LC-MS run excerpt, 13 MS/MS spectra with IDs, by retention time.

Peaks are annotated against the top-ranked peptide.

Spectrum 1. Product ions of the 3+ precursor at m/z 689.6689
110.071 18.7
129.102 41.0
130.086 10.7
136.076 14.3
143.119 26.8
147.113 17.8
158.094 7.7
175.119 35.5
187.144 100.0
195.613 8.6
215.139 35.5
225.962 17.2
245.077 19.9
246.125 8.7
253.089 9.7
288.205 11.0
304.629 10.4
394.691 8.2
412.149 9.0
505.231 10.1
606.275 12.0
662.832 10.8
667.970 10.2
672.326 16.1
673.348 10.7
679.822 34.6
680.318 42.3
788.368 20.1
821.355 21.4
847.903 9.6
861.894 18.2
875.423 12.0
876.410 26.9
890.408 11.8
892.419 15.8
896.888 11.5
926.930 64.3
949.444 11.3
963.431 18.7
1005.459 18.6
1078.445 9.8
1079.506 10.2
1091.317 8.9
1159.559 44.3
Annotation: 147.113 [y1 +K] | 505.231 [y5] | 606.275 [y6 +T] | 821.355 [y9 +SGA] | 963.431 [y11 +AA] | 1159.559 [y13 +PV] | 847.903 [y17^2] | 876.410 [y18^2 +G] | 926.930 [y19^2 +T] | 215.139 [b2 +TL] | 129.102 [y1-H2O] | 130.086 [y1-NH3] | 890.408 [b8-H2O] | 187.144 [a2] | 245.077 [int(ED)] | 136.076 [immonium Y]
Ranking:
1) TLTGEDYKPVAASGATGGEDK (0.90)
Molecular formula: C87H139N23O35

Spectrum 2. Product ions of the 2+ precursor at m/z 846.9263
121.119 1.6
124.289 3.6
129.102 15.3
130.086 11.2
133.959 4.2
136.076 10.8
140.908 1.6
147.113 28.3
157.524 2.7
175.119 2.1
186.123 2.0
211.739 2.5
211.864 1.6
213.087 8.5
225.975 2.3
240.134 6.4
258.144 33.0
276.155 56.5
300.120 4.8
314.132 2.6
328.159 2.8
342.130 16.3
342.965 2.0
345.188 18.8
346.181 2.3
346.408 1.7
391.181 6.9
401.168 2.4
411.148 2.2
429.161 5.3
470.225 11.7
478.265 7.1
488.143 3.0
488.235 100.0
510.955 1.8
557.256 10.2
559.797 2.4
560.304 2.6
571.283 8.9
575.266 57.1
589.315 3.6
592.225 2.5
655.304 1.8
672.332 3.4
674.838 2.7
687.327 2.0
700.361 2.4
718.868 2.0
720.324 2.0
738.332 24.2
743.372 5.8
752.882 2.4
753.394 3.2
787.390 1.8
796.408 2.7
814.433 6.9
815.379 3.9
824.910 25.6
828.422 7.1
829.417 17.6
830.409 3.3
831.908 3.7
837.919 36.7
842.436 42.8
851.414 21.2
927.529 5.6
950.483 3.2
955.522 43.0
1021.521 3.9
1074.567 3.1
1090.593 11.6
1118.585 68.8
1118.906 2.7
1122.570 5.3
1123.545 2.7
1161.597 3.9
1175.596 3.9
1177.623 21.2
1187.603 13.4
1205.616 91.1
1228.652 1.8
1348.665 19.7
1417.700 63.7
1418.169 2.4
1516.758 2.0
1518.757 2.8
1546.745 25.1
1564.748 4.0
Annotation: 147.113 [y1 +K] | 276.155 [y2 +E] | 391.181 [y3 +D] | 488.235 [y4 +P] | 575.266 [y5 +S] | 738.332 [y6 +Y] | 851.414 [y7 +L] | 950.483 [y8 +V] | 1021.521 [y9 +A] | 1122.570 [y10 +T] | 1348.665 [y12 +PE] | 674.838 [y12^2] | 752.882 [y13^2 +R] | 796.408 [y14^2 +S] | 345.188 [b3 +TSR] | 571.283 [b5 +PE] | 672.332 [b6 +T] | 743.372 [b7 +A] | 842.436 [b8 +V] | 955.522 [b9 +L] | 478.265 [b9^2] | 1118.585 [b10 +Y] | 559.797 [b10^2] | 1205.616 [b11 +S] | 1417.700 [b13 +PD] | 1546.745 [b14 +E] | 129.102 [y1-H2O] | 130.086 [y1-NH3] | 258.144 [y2-H2O] | 470.225 [y4-H2O] | 557.256 [y5-H2O] | 720.324 [y6-H2O] | 787.390 [y14-H2O^2] | 328.159 [b3-NH3] | 655.304 [b6-NH3] | 1187.603 [b11-H2O] | 927.529 [a9] | 1090.593 [a10] | 1177.623 [a11] | 837.919 [prec-H2O^2] | 213.087 [int(PD)] | 300.120 [int(SPD)] | 342.130 [int(PDE)] | 429.161 [int(SPDE)] | 136.076 [immonium Y] | 560.304 [b10^2 iso1]
Ranking:
1) TSRPETAVLYSPDEK (0.99)
Molecular formula: C73H117N19O27

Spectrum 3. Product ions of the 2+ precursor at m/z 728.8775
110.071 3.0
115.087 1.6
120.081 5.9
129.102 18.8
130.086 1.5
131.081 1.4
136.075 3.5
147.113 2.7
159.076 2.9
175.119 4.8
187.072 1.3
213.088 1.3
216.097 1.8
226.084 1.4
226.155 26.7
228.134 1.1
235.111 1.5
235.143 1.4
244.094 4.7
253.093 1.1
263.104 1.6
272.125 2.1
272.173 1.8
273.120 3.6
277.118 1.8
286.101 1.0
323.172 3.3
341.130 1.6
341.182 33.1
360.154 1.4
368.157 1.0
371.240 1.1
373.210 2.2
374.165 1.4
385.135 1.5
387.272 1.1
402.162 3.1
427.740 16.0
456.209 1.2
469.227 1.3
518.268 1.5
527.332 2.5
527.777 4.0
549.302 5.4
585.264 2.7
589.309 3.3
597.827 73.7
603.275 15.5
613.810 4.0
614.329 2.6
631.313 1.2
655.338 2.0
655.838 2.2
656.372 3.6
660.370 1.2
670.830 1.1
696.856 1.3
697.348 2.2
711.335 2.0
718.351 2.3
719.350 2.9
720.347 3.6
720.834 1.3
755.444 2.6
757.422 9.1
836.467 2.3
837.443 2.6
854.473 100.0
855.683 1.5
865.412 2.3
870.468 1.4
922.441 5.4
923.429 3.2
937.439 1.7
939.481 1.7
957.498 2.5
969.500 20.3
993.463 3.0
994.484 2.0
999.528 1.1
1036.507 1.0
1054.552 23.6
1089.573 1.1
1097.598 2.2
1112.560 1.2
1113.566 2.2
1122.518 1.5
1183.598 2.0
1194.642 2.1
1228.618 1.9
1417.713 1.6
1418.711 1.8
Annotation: 175.119 [y1 +R] | 387.272 [y3 +VI] | 660.370 [y6 +GSE] | 757.422 [y7 +P] | 854.473 [y8 +P] | 427.740 [y8^2] | 969.500 [y9 +D] | 1097.598 [y10 +K] | 549.302 [y10^2] | 1194.642 [y11 +P] | 597.827 [y11^2] | 655.338 [y12^2 +D] | 263.104 [b2 +FD] | 360.154 [b3 +P] | 603.275 [b5 +KD] | 836.467 [y8-H2O] | 837.443 [y8-NH3] | 589.309 [y11-NH3^2] | 585.264 [b5-H2O] | 923.429 [b9-H2O] | 235.111 [a2] | 213.088 [int(DP)] | 226.155 [int(PK)] | 341.182 [int(DPK)] | 456.209 [int(DPKD)] | 120.081 [immonium F] | 655.838 [y12^2 iso1]
Ranking:
1) FDPKDPPGSEVIR (0.99)
Molecular formula: C65H101N17O21

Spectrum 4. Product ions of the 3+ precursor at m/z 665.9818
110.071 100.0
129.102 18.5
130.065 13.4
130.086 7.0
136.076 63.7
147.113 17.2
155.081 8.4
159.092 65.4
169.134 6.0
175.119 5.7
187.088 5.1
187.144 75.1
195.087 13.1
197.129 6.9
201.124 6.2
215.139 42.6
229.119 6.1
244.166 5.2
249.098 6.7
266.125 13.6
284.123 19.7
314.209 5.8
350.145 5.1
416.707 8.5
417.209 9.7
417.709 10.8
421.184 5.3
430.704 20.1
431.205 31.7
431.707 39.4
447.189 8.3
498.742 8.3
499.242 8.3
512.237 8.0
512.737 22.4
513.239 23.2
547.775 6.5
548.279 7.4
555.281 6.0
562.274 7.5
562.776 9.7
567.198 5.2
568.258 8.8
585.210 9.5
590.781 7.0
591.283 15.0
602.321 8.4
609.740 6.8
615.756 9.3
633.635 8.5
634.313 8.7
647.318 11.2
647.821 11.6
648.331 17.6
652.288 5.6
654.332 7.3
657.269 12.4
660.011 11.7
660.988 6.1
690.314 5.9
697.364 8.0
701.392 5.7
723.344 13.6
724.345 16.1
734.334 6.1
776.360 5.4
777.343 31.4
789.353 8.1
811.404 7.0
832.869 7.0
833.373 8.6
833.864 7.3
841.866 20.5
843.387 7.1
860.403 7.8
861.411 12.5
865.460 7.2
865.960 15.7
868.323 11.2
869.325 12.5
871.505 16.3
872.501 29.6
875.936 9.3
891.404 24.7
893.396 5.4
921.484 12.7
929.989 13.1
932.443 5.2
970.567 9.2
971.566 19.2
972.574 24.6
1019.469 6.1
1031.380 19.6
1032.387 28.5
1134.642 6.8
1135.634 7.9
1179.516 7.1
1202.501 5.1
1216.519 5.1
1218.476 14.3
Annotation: 147.113 [y1 +K] | 421.184 [y3 +C[+57.0215]N] | 568.258 [y4 +F] | 932.443 [y7 +HQV] | 1019.469 [y8 +S] | 1179.516 [y9 +C[+57.0215]] | 690.314 [y11^2 +SL] | 777.343 [y13^2 +SS] | 841.866 [y14^2 +E] | 891.404 [y15^2 +V] | 215.139 [b2 +TL] | 314.209 [b3 +V] | 129.102 [y1-H2O] | 130.086 [y1-NH3] | 832.869 [y14-H2O^2] | 197.129 [b2-H2O] | 187.144 [a2] | 110.071 [immonium H] | 833.373 [y14-H2O^2 iso1]
Ranking:
1) TLVESSSLC[+57.0215]SHQVFC[+57.0215]NK (0.99)
Molecular formula: C83H134N24O29S2
Further peaks fit a co-eluting peptide: HQTQIDHYVGLVNNQVK (3+), giving 266.125 [b2] | 701.392 [y6] | 723.344 [b6] | 860.403 [b7] | 871.505 [y8] | 970.567 [y9]

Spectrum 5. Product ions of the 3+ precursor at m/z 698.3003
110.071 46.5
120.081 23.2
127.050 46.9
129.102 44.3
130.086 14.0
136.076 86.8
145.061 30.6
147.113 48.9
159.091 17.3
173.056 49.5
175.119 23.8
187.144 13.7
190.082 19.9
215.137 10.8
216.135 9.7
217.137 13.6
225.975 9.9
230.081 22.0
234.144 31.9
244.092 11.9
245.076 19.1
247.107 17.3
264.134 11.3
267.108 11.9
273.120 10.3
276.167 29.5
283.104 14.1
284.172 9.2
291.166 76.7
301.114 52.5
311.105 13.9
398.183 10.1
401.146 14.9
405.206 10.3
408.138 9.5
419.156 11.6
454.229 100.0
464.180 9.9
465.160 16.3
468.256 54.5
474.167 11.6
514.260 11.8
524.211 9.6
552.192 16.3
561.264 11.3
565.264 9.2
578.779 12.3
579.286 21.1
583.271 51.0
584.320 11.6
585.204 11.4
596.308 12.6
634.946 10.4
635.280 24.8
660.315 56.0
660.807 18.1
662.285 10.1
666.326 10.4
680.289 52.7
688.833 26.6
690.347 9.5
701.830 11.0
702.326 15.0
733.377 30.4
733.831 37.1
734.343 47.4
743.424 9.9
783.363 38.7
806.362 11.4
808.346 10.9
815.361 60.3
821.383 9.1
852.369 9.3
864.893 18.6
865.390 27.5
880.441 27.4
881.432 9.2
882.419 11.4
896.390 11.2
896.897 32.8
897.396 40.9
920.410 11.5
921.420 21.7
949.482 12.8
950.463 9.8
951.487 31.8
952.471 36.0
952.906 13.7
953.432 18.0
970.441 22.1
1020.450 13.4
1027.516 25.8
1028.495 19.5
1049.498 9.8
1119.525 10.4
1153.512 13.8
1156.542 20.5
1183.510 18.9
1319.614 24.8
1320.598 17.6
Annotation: 147.113 [y1 +K] | 284.172 [y2 +H] | 468.256 [y4 +PS] | 596.308 [y5 +Q] | 733.377 [y6 +H] | 880.441 [y7 +F] | 1027.516 [y8 +F] | 514.260 [y8^2] | 1156.542 [y9 +E] | 578.779 [y9^2] | 1319.614 [y10 +Y] | 660.315 [y10^2] | 733.831 [y11^2 +M[+15.9949]] | 815.361 [y12^2 +Y] | 896.897 [y13^2 +Y] | 173.056 [b2 +GD] | 301.114 [b3 +Q] | 464.180 [b4 +Y] | 129.102 [y1-H2O] | 130.086 [y1-NH3] | 579.286 [y5-NH3] | 701.830 [y11-CH4SO^2] | 783.363 [y12-CH4SO^2] | 806.362 [y12-H2O^2] | 864.893 [y13-CH4SO^2] | 283.104 [b3-H2O] | 145.061 [a2] | 273.120 [a3] | 474.167 [int(YYM[+15.9949])] | 110.071 [immonium H] | 120.081 [immonium F] | 136.076 [immonium Y] | 702.326 [y11-CH4SO^2 iso1] | 865.390 [y13-CH4SO^2 iso1] | 897.396 [y13^2 iso1]
Ranking:
1) GDQYYM[+15.9949]YEFFHQPSHK (0.99)
Molecular formula: C97H125N23O28S

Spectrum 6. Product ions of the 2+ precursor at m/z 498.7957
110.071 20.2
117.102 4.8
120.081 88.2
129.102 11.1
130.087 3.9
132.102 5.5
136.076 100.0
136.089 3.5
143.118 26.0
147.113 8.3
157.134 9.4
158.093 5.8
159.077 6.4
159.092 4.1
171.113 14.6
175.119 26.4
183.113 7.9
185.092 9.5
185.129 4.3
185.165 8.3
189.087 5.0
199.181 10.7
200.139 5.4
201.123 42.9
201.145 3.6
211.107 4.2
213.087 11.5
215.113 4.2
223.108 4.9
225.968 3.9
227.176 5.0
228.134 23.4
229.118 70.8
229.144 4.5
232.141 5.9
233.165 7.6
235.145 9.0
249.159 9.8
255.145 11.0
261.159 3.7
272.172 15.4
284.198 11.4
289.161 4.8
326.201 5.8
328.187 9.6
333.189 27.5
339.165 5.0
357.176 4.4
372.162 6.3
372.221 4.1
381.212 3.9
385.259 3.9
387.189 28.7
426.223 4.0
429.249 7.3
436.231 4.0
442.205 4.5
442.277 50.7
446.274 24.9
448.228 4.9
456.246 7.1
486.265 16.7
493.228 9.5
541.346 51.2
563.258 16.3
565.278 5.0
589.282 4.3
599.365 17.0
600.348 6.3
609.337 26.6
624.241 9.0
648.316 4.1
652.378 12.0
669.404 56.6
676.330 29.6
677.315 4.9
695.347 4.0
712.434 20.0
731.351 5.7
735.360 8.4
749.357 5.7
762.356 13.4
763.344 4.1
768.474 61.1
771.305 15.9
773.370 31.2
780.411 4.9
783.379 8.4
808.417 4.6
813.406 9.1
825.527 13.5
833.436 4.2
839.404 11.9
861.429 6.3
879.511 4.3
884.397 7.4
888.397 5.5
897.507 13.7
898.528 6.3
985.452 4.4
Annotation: 175.119 [y1 +R] | 272.172 [y2 +P] | 385.259 [y3 +L] | 442.277 [y4 +G] | 541.346 [y5 +V] | 669.404 [y6 +Q] | 768.474 [y7 +V] | 229.118 [b2 +VE] | 328.187 [b3 +V] | 456.246 [b4 +Q] | 158.093 [y1-NH3] | 255.145 [y2-NH3] | 652.378 [y6-NH3] | 879.511 [y8-H2O] | 211.107 [b2-H2O] | 201.123 [a2] | 339.165 [int(EVQ-H2O)] | 357.176 [int(EVQ)]
Ranking:
1) VEVQVGLPR (0.99)
Molecular formula: C44H77N13O13
Further peaks fit a co-eluting peptide: AVILIGGPQK (2+), giving 147.113 [y1] | 171.113 [b2] | 284.198 [b3] | 372.221 [y3] | 486.265 [y5] | 712.434 [y7]

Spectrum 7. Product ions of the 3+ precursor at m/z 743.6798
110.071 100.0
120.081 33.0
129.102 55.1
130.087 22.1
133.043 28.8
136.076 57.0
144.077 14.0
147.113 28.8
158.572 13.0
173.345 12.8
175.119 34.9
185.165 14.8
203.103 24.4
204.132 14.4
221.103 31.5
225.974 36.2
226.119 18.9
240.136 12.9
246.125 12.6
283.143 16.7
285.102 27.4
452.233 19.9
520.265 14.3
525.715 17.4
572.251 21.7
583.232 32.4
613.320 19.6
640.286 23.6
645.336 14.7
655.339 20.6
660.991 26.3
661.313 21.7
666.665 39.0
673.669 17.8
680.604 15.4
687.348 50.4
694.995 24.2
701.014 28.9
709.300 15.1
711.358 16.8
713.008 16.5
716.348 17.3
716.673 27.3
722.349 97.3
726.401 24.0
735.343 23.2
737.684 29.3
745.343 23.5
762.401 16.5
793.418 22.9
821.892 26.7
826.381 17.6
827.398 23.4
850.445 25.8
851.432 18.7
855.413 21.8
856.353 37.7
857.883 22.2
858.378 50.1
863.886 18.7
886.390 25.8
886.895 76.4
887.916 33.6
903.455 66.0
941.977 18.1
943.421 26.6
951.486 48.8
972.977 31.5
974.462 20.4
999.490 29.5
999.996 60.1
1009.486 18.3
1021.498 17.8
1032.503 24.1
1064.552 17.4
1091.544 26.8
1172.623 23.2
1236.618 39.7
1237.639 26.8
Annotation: 175.119 [y1 +R] | 850.445 [y7] | 951.486 [y8 +T] | 1236.618 [y11 +GDL] | 687.348 [y12^2 +H] | 793.418 [y14^2 +VI] | 972.977 [y17^2 +DED] | 285.102 [b2 +M[+15.9949]H] | 856.353 [b7] | 525.715 [b9^2 +HG] | 583.232 [b10^2 +D] | 645.336 [y5-NH3] | 1172.623 [y11-CH4SO] | 1032.503 [y18-H2O^2] | 221.103 [b2-CH4SO] | 722.349 [prec-CH4SO^3] | 737.684 [prec-H2O^3] | 110.071 [immonium H]
Ranking:
1) M[+15.9949]HDEDVIHGDLTTSNM[+15.9949]LLR (0.99)
Molecular formula: C91H149N27O34S2

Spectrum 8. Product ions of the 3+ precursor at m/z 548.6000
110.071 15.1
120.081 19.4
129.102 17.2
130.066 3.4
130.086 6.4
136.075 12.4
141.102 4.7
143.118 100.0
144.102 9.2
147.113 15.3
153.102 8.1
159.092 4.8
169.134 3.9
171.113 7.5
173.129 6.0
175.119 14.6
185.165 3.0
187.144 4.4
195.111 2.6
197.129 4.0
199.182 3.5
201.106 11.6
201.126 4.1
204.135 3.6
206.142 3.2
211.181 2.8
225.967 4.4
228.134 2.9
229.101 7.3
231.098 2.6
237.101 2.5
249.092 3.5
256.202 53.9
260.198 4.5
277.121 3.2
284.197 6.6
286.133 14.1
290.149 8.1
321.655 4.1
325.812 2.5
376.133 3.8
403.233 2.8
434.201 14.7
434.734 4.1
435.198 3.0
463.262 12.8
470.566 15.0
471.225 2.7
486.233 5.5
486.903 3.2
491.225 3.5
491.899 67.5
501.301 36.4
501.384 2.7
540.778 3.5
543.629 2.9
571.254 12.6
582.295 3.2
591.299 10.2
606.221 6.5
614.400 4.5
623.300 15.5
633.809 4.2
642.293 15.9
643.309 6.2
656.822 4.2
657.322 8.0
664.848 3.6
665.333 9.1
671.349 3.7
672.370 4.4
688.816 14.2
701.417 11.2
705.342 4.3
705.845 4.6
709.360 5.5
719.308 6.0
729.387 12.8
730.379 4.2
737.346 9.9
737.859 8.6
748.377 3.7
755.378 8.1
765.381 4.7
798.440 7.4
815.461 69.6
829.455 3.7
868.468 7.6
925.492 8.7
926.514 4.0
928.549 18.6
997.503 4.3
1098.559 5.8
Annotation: 175.119 [y1 +R] | 290.149 [y2 +D] | 434.201 [y4 +GS] | 571.254 [y5 +H] | 286.133 [y5^2] | 642.293 [y6 +A] | 321.655 [y6^2] | 755.378 [y7 +L] | 868.468 [y8 +L] | 434.734 [y8^2] | 997.503 [y9 +E] | 1098.559 [y10 +T] | 623.300 [y11^2 +M[+15.9949]] | 688.816 [y12^2 +M] | 737.346 [y13^2 +P] | 491.899 [y13^3] | 171.113 [b2 +GL] | 540.778 [y10-H2O^2] | 591.299 [y11-CH4SO^2] | 656.822 [y12-CH4SO^2] | 705.342 [y13-CH4SO^2] | 153.102 [b2-H2O] | 143.118 [a2] | 719.308 [int(PMM[+15.9949]TEL)] | 110.071 [immonium H] | 705.845 [y13-CH4SO^2 iso1]
Ranking:
1) GLPMM[+15.9949]TELLAHGSDR (0.98)
Molecular formula: C68H114N20O23S2

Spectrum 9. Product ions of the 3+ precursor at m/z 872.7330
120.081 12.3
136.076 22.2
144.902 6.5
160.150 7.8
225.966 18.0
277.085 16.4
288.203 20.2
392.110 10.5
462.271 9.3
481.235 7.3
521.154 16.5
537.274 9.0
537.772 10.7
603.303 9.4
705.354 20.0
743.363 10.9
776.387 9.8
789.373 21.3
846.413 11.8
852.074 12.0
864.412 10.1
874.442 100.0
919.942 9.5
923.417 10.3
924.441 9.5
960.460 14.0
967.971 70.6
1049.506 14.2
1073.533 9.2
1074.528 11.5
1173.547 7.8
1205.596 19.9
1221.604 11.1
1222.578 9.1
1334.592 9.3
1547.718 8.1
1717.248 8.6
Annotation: 288.203 [y2 +LR] | 462.271 [y4 +SS] | 705.354 [y7 +GAD] | 776.387 [y8 +A] | 923.417 [y9 +M[+15.9949]] | 846.413 [b8] | 960.460 [b9 +N] | 1073.533 [b10 +I] | 537.274 [b10^2] | 120.081 [immonium F] | 136.076 [immonium Y] | 537.772 [b10^2 iso1] | 1074.528 [b10 iso1]
Ranking:
1) RPAGESTFNIFYYM[+15.9949]M[+15.9949]AGADSSLR (0.90)
Molecular formula: C114H170N30O37S2

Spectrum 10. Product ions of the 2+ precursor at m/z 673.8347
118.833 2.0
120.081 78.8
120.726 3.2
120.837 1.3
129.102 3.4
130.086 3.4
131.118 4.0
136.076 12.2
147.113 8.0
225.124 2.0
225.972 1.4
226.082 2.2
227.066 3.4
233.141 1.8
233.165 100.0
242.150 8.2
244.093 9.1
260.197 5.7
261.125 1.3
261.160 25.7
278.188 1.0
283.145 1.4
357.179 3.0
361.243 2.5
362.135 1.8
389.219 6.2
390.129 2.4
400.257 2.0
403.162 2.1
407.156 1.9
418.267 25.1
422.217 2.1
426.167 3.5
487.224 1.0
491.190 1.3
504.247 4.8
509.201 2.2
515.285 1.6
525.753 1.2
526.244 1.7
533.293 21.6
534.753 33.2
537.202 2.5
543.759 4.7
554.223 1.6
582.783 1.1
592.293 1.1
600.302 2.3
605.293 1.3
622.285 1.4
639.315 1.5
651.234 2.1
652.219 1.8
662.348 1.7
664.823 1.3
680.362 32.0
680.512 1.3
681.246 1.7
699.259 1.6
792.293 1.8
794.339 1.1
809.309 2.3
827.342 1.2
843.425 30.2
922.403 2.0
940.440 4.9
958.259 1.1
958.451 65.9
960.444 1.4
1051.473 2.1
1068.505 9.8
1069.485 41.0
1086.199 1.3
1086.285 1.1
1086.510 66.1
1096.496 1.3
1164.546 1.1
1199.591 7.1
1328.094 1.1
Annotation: 147.113 [y1 +K] | 260.197 [y2 +L] | 361.243 [y3 +T] | 418.267 [y4 +G] | 533.293 [y5 +D] | 680.362 [y6 +F] | 843.425 [y7 +Y] | 422.217 [y7^2] | 958.451 [y8 +D] | 1086.510 [y9 +Q] | 543.759 [y9^2] | 1199.591 [y10 +L] | 600.302 [y10^2] | 261.160 [b2 +FL] | 389.219 [b3 +Q] | 504.247 [b4 +D] | 129.102 [y1-H2O] | 130.086 [y1-NH3] | 400.257 [y4-H2O] | 515.285 [y5-H2O] | 662.348 [y6-H2O] | 940.440 [y8-H2O] | 1068.505 [y9-H2O] | 1069.485 [y9-NH3] | 534.753 [y9-H2O^2] | 487.224 [b4-NH3] | 233.165 [a2] | 664.823 [prec-H2O^2] | 242.150 [int(LQ)] | 244.093 [int(QD)] | 357.179 [int(LQD)] | 407.156 [int(QDY)] | 426.167 [int(DYF)] | 554.223 [int(QDYF)] | 120.081 [immonium F] | 136.076 [immonium Y]
Ranking:
1) FLQDYFDGTLK (0.99)
Molecular formula: C64H91N13O19

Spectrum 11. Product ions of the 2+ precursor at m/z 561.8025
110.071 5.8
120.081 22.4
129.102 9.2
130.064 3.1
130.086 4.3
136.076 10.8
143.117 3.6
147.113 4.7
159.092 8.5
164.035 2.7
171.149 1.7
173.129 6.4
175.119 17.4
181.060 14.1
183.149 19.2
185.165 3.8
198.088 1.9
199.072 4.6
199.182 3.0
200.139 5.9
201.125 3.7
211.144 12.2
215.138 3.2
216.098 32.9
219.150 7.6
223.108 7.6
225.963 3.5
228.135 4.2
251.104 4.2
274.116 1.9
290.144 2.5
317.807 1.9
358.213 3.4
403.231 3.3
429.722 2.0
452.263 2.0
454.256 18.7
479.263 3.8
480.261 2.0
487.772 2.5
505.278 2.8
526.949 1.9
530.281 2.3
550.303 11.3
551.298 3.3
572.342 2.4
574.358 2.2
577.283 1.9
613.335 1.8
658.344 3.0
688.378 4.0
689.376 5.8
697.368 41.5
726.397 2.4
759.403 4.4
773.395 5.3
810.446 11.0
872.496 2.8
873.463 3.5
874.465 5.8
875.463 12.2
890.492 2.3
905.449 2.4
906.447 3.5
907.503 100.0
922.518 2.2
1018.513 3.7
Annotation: 175.119 [y1 +R] | 290.144 [y2 +D] | 403.231 [y3 +L] | 550.303 [y4 +F] | 697.368 [y5 +F] | 810.446 [y6 +L] | 907.503 [y7 +P] | 454.256 [y7^2] | 216.098 [b2 +SQ] | 198.088 [b2-H2O] | 199.072 [b2-NH3] | 183.149 [int(PL-CO)] | 211.144 [int(PL)] | 358.213 [int(PLF)] | 505.278 [int(PLFF)] | 120.081 [immonium F]
Ranking:
1) SQPLFFLDR (0.99)
Molecular formula: C53H79N13O14

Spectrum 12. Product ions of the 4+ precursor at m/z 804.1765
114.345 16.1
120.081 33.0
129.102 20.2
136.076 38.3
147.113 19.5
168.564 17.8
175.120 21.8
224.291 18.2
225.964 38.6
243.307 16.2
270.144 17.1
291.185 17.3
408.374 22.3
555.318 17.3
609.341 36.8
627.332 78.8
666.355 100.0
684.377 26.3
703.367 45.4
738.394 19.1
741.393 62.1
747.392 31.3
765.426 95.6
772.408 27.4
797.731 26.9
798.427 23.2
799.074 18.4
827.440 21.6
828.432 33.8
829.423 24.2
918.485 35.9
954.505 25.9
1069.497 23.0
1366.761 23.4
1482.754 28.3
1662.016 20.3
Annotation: 175.120 [y1 +R] | 609.341 [y5] | 666.355 [y6 +G] | 765.426 [y7 +V] | 954.505 [b8] | 627.332 [b11^2 +IDA] | 1366.761 [b12 +I] | 741.393 [b13^2 +D] | 918.485 [b17^2] | 270.144 [int(PAT)] | 136.076 [immonium Y]
Ranking:
1) KPIHLSYDIDAIDPSVAPATGTSVVGGLTYR (0.90)
Molecular formula: C144H229N37O46

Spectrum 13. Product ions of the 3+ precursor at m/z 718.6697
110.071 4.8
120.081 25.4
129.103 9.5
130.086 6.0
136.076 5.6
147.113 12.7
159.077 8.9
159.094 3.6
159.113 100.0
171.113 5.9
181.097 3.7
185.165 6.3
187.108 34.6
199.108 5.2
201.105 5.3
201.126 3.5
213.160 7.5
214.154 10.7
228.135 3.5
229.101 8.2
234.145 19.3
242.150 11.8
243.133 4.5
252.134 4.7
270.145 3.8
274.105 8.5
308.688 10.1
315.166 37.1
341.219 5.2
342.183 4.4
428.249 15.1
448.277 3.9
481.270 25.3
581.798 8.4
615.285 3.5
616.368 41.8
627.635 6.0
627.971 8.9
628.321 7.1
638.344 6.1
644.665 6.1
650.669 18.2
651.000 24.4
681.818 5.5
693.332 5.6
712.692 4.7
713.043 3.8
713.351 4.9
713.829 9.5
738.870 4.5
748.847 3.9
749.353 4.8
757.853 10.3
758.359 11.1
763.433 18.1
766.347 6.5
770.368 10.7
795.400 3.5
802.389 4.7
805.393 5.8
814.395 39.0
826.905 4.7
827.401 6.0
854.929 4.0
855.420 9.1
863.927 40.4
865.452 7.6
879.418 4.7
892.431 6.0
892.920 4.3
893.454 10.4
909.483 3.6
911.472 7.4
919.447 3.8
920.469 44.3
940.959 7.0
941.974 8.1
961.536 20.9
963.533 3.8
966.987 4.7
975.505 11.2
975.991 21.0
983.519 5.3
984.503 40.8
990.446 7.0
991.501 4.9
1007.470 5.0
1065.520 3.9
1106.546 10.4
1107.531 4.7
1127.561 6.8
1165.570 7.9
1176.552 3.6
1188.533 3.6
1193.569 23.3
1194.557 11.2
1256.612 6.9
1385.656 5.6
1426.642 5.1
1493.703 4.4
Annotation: 147.113 [y1 +K] | 919.447 [y7] | 1426.642 [y11] | 713.829 [y11^2] | 770.368 [y12^2 +L] | 826.905 [y13^2 +I] | 892.431 [y14^2 +M] | 940.959 [y15^2 +P] | 159.077 [b2 +TG] | 274.105 [b3 +D] | 615.285 [b6 +PMI] | 129.103 [y1-H2O] | 130.086 [y1-NH3] | 110.071 [immonium H] | 136.076 [immonium Y] | 827.401 [y13^2 iso1]
Ranking:
1) TGDPMILSC[+57.0215]LM[+15.9949]EHLYTEK (0.90)
Molecular formula: C92H148N22O31S3

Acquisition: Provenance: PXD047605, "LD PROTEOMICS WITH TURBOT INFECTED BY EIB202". This sample is of Scophthalmus maximus origin. The protease used was trypsin. Acquisition details: instrument Q Exactive HF, fragmentation HCD.